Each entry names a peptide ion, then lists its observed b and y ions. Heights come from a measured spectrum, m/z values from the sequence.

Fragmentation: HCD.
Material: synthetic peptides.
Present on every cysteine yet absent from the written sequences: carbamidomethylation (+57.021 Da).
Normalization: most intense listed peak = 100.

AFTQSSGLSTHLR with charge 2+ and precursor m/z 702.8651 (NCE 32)
175.12 17 y1
219.11 28 b2
288.20 6 y2
320.16 13 b3
425.26 8 y3
526.31 8 y4
535.25 4 b5
543.29 5 y10++
593.81 18 y11++
613.34 30 y5
667.35 3 y12++
726.43 9 y6
783.45 37 y7
870.48 50 y8
957.51 100 y9
1085.57 24 y10
1186.62 28 y11

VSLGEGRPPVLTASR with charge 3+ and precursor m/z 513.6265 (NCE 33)
175.12 5 y1
187.11 13 b2
217.62 1 y4++
262.15 1 y2
300.19 1 b3
333.19 1 y3
357.21 1 b4
420.75 6 y8++
434.24 4 y4
498.80 1 y9++
527.31 27 y10++
547.32 4 y5
591.83 13 y11++
620.34 100 y12++
646.39 1 y6
676.89 60 y13++
699.38 1 b7
720.40 68 y14++
743.44 2 y7
840.49 20 y8
893.48 1 b9
992.55 1 b10

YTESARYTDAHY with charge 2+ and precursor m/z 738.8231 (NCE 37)
182.08 2 y1
265.12 4 b2
319.14 20 y2
390.18 6 y3
542.25 1 y9++
544.24 1 b9++
657.29 4 y11++
708.33 4 b6
769.32 2 y6
925.42 3 y7
972.44 2 b8
996.45 2 y8
1083.49 3 y9
1087.47 100 b9
1158.51 29 b10
1212.53 5 y10
1313.58 4 y11

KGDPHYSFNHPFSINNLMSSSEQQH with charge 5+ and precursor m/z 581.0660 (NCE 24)
156.08 7 y1
301.15 25 b3
358.15 3 y6++
401.67 5 y7++
412.19 2 y3
467.19 3 y8++
505.57 4 b13+++
535.26 1 b5
541.24 4 y4
543.26 3 b14+++
581.27 100 b15+++
592.27 3 b10++
619.28 62 y16+++
619.29 62 b16+++
628.27 11 y5
637.78 1 y11++
656.98 5 b17+++
657.30 8 y17+++
714.33 1 b12++
715.30 12 y6
757.84 3 b13++
802.33 47 y7
814.39 7 b14++
871.41 36 b15++
928.42 32 y16++
928.43 32 b16++
933.37 18 y8
984.97 5 b17++

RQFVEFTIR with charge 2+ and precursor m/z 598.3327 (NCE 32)
175.12 100 y1
266.16 2 b4++
285.17 5 b2
288.20 4 y2
330.68 2 b5++
389.25 3 y3
432.24 4 b3
454.73 8 b7++
511.28 6 b8++
531.30 10 b4
536.32 31 y4
660.35 38 b5
665.36 8 y5
764.43 11 y6
807.41 17 b6
908.46 34 b7
911.50 25 y7
1021.55 27 b8
1039.56 36 y8

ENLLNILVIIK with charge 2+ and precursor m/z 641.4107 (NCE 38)
147.11 77 y1
244.09 100 b2
260.20 56 y2
357.18 25 b3
373.28 38 y3
472.35 27 y4
585.43 19 y5
698.52 15 y6
812.56 28 y7
925.64 17 y8

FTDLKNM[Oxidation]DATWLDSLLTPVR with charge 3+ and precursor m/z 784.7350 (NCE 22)
175.12 6 y1
249.12 6 b2
371.24 56 y3
472.29 97 y4
477.23 5 b4
507.30 3 y9++
526.74 6 b9++
577.26 10 b10++
585.37 100 y5
600.34 14 y10++
605.33 5 b5
650.87 5 y11++
670.30 35 b11++
698.46 20 y6
719.37 4 b6
726.85 28 b12++
827.87 20 b14++
866.41 11 b7
884.42 20 b15++
900.51 76 y8
940.96 15 b16++
991.48 12 b17++
1013.60 32 y9
1153.52 14 b10
1199.68 8 y10
1339.60 8 b11

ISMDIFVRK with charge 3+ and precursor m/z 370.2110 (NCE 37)
147.11 9 y1
201.12 57 b2
275.18 6 y4++
303.21 20 y2
402.28 37 y3
549.35 100 y4
662.43 55 y5
777.46 84 y6

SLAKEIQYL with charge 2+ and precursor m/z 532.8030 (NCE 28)
132.10 36 y1
201.12 35 b2
272.16 5 b3
295.17 76 y2
321.69 1 b6++
385.72 15 b7++
400.26 5 b4
423.22 3 y3
529.30 17 b5
536.31 1 y4
642.38 34 b6
665.35 1 y5
770.44 100 b7
793.45 7 y6
864.48 40 y7
933.50 24 b8
977.57 1 y8

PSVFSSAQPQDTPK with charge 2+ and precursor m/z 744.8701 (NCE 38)
147.11 9 y1
185.09 76 b2
244.17 34 y2
284.16 37 b3
345.21 20 y3
407.21 1 y7++
431.23 5 b4
460.24 11 y4
518.26 2 b5
588.30 5 y5
676.33 1 b7
685.35 100 y6
804.39 2 b8
813.41 3 y7
884.45 7 y8
971.48 11 y9
1058.51 20 y10
1205.58 15 y11
1304.65 2 y12
1391.68 3 y13

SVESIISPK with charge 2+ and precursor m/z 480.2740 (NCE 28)
147.11 3 y1
187.11 47 b2
244.17 23 y2
279.19 1 y5++
316.15 5 b3
322.70 1 y6++
331.20 33 y3
387.22 1 y7++
403.18 3 b4
436.76 1 y8++
444.28 15 y4
516.27 1 b5
557.37 7 y5
644.40 34 y6
773.44 100 y7
872.51 1 y8

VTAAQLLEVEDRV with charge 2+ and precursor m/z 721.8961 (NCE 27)
118.09 1 y1
201.12 27 b2
272.16 15 b3
274.19 11 y2
343.20 26 b4
389.21 16 y3
430.23 1 y7++
471.26 22 b5
486.77 1 y8++
518.26 35 y4
550.80 7 y9++
584.34 27 b6
586.32 3 y10++
617.33 42 y5
621.84 3 y11++
663.36 6 b12++
672.36 5 y12++
697.42 9 b7
746.37 73 y6
826.47 6 b8
859.45 100 y7
925.54 2 b9
972.54 68 y8
1054.58 2 b10
1100.59 44 y9
1171.63 25 y10
1242.67 26 y11
1343.72 4 y12

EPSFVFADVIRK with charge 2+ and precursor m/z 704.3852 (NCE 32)
147.11 2 y1
227.10 2 b2
303.21 6 y2
416.30 4 y3
424.75 3 y7++
461.20 3 b4
474.29 3 y8++
515.37 17 y4
547.82 4 y9++
560.27 3 b5
591.34 3 y10++
630.39 16 y5
639.86 8 y11++
701.43 39 y6
707.34 1 b6
848.50 100 y7
947.57 36 y8
1094.64 9 y9
1181.67 12 y10
1261.66 1 b11